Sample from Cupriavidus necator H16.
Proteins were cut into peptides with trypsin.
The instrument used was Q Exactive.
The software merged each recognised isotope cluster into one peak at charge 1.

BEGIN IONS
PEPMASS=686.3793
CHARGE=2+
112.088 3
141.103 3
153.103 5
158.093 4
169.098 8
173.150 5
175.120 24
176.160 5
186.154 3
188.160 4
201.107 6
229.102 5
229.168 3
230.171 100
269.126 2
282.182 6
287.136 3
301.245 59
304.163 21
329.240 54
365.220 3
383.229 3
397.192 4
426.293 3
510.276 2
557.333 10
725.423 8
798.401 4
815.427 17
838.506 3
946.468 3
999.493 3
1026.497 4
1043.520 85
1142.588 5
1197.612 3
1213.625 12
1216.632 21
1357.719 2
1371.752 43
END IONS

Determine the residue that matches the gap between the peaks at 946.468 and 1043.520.
A difference of 97.052 is observed; it matches proline (P), residue mass 97.053.

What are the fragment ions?
Imm-R-NH3	112.088
internal PA-CO	141.103
y1-NH3	158.093
internal PA	169.098
y1	175.120
internal PM-CO	201.107
internal PM	229.102
tag ion	230.171
internal PAL	282.182
y2-NH3	287.136
a1	301.245
y2	304.163
b1	329.240
internal PALT	383.229
internal PMPA	397.192
b2	426.293
internal PMPAL	510.276
b3	557.333
b5	725.423
y7-NH3	798.401
y7	815.427
b6	838.506
y8	946.468
y9-NH3	1026.497
y9	1043.520
parent	1371.752

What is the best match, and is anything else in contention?
(+229.16)-VPMPALTEER
Match confidence: confident
Not ruled out: nothing close